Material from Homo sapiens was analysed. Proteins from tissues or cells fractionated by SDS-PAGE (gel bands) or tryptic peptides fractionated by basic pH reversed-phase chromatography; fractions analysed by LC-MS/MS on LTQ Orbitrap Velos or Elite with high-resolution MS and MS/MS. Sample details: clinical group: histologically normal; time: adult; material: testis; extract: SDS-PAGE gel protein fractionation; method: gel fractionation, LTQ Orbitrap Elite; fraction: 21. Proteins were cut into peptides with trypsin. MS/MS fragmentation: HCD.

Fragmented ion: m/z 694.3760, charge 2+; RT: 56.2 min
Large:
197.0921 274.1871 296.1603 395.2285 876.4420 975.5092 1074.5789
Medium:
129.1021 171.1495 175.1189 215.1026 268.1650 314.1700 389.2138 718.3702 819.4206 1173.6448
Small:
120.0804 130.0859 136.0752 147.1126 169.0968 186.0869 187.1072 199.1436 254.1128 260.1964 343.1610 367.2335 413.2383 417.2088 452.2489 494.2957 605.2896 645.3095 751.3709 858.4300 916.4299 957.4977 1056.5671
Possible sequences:
1) [+42.0106]-TAVVVGTITDDVR	99%
Calculated mass: 1386.7355 Da; Error: +1.4 ppm; Explained intensity: 84%; Bonds covered: 10 of 12; Source protein: Large ribosomal subunit protein eL18 (RPL18, Q07020); Taxon: Homo sapiens; Observed mass: 1386.737 Da; Residues the ladder does not order: T1-A2, T9-D10
Interpreted peaks: {"y1 +R": 175.1189, "y2 +V": 274.1871, "y3 +D": 389.2138, "y5 +TD": 605.2896, "y6 +I": 718.3702, "y7 +T": 819.4206, "y8 +G": 876.4420, "y9 +V": 975.5092, "y10 +V": 1074.5789, "y11 +V": 1173.6448, "b2 +[+42.0106]-TA": 215.1026, "b3 +V": 314.1700, "b4 +V": 413.2383, "y8-H2O": 858.4300, "y9-H2O": 957.4977, "y10-H2O": 1056.5671, "b2-H2O": 197.0921, "b3-H2O": 296.1603, "b4-H2O": 395.2285, "b5-H2O": 494.2957, "a2": 187.1072, "internal VV-CO": 171.1495, "internal VV": 199.1436}